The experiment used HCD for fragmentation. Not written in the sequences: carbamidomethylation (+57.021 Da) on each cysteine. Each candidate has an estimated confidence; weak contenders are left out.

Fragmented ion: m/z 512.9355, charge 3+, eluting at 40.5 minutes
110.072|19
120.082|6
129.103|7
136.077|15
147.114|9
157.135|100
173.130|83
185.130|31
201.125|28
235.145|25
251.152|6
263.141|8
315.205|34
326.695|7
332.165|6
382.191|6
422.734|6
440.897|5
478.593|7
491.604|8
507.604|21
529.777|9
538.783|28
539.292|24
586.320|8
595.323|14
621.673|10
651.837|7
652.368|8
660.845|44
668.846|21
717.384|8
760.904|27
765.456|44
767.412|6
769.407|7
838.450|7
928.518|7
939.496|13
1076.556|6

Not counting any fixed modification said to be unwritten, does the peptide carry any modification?
Yes, the following: oxidation on M3.

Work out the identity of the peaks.
147.114 y1
315.205 y3
539.292 y5
326.695 y6++
767.412 y7
838.450 y8
939.496 y9
1076.556 y10
538.783 y10++
595.323 y11++
668.846 y12++
201.125 b2
129.103 y1-H2O
529.777 y10-H2O++
586.320 y11-H2O++
173.130 a2
491.604 p-CH4SO+++
251.152 internal LH
110.072 imm H

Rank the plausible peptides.
SLM[Oxidation]LHTADISHPAK (99%)

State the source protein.
Dual specificity calcium/calmodulin-dependent 3',5'-cyclic nucleotide phosphodiesterase 1C (PDE1C, Q14123), residues 369 to 382.